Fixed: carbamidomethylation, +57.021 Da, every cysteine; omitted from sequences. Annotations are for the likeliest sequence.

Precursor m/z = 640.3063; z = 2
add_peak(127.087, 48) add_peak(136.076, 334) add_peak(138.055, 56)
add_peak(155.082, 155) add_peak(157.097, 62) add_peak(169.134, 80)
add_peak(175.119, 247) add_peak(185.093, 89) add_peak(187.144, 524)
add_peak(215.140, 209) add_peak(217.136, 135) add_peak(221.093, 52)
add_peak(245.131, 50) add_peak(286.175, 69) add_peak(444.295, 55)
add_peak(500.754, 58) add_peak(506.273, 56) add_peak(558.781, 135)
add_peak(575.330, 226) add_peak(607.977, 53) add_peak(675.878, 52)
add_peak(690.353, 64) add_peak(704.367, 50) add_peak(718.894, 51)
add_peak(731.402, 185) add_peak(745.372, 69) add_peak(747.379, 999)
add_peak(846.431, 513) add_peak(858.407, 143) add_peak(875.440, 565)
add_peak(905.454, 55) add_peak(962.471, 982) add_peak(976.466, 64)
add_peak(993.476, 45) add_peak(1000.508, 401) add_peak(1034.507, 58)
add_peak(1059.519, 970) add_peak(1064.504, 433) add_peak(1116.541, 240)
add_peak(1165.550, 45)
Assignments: 747.38 [y6]; 962.47 [y8]; 1059.52 [y9]; 875.44 [y7]; 136.08 [immonium Y]; 175.12 [y1]; 1116.54 [y10]; 575.33 [y4]; 155.08 [internal GP]; 858.41 [y7-NH3]; 558.78 [y10 2+]; 185.09 [internal PS]; 690.35 [y5]; 157.10 [internal PS-CO]; 221.09 [b2]; 127.09 [internal GP-CO]
Sequence: YGPSQGDTWIR
Confidence: 99%
Modified residues: none
Share of listed intensity explained: 61%
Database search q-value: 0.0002
Organism: Trichoplusia ni

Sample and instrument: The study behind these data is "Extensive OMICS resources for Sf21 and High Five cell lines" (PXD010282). The study's record names Spodoptera frugiperda and Trichoplusia ni. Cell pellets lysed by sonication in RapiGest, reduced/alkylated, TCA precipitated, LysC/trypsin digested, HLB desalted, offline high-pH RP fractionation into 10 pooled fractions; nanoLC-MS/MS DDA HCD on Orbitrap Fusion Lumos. Conditions of this sample: strain: High Five; material: cells; extract: tryptic peptides, high pH reversed-phase prefractionated; method: MaxQuant Andromeda peak list, HCD FTMS. Enzyme used for proteolysis: trypsin. The peak lists were processed by MaxQuant, which moves fragments of known charge to their 1+ m/z.